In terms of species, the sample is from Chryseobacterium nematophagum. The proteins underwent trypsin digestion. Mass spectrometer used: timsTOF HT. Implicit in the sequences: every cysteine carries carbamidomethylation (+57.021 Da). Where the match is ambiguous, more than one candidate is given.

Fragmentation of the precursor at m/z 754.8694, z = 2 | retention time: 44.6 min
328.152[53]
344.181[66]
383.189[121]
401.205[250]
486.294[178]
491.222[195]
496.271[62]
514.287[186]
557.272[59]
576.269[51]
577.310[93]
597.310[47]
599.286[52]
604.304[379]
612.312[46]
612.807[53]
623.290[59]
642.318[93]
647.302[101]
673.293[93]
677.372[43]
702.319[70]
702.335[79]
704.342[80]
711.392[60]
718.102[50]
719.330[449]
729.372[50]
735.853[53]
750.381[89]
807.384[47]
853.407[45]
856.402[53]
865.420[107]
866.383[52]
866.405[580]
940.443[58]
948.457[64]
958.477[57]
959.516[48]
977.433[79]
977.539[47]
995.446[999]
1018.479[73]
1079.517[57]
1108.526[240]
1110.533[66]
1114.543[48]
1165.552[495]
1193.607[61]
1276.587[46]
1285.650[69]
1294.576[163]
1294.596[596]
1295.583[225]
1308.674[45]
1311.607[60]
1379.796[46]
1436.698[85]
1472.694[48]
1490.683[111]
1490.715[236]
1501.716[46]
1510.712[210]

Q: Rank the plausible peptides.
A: TLEGIEFDLNSDR
Confidence: 0.99
Alternative assignments: none found

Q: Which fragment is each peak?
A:
mz,ion
491.22,y_4
604.30,y_5
719.33,y_6
866.41,y_7
995.45,y_8
1108.53,y_9
1165.55,y_10
1294.60,y_11
704.34,y_12++
344.18,b_3
401.21,b_4
514.29,b_5
977.43,y_8-H2O
1276.59,y_11-H2O
383.19,b_4-H2O
496.27,b_5-H2O
1114.54,b_10-H2O
486.29,a_5

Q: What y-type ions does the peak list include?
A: y4, y5, y6, y7, y8, y9, y10, y11 and y12.